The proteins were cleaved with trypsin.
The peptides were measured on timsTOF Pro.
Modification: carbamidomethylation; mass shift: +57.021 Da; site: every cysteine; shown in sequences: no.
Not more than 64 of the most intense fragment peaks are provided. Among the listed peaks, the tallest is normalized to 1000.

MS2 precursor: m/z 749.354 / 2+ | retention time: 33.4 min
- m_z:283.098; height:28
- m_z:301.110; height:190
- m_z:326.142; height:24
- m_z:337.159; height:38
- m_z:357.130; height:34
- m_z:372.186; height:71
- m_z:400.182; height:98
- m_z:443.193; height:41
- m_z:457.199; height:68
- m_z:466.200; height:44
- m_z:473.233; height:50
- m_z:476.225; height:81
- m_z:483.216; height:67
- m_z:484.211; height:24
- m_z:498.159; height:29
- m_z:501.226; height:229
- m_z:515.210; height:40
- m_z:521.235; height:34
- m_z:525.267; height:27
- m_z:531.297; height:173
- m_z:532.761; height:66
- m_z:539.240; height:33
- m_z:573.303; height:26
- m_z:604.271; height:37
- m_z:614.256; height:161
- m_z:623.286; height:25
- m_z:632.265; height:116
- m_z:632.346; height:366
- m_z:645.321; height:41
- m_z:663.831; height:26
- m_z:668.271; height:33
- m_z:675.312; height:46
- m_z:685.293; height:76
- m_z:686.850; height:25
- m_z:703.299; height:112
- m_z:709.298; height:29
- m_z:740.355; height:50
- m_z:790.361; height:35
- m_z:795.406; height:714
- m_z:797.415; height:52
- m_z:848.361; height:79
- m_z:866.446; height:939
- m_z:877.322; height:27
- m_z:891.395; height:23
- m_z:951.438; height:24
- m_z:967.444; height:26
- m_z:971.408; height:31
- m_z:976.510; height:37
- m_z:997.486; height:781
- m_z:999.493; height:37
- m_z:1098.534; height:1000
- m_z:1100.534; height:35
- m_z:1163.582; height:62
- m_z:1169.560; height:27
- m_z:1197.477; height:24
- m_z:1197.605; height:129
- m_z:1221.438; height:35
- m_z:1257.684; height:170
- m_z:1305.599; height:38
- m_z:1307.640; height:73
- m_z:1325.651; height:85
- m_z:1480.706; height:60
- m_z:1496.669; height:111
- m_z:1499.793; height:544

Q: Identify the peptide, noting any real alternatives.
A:
- GDQVTMAYTGWLR (near certain)

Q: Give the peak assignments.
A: y4 (531.297), y5 (632.346), y6 (795.406), y7 (866.446), y8 (997.486), y9 (1098.534), y10 (1197.605), y11 (1325.651), b3 (301.110), b4 (400.182), b5 (501.226), b6 (632.265), b7 (703.299), y11-H2O (1307.640), b3-H2O (283.098), b5-H2O (483.216), b6-H2O (614.256), b7-H2O (685.293), b8-H2O (848.361), b12-H2O (1305.599), a4 (372.186), a5 (473.233), a6 (604.271), a7 (675.312), parent-H2O++ (740.355)

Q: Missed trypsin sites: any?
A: Zero.

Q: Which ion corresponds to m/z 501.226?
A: At m/z 501.226: b5, corresponding to the first 5 residues (GDQVT), charge 1+.

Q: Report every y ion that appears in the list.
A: y4, y5, y6, y7, y8, y9, y10 and y11.

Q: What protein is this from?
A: peptidylprolyl isomerase (PDIGIT_LOCUS5392, A0A9W4UAI2), residues 37 to 49.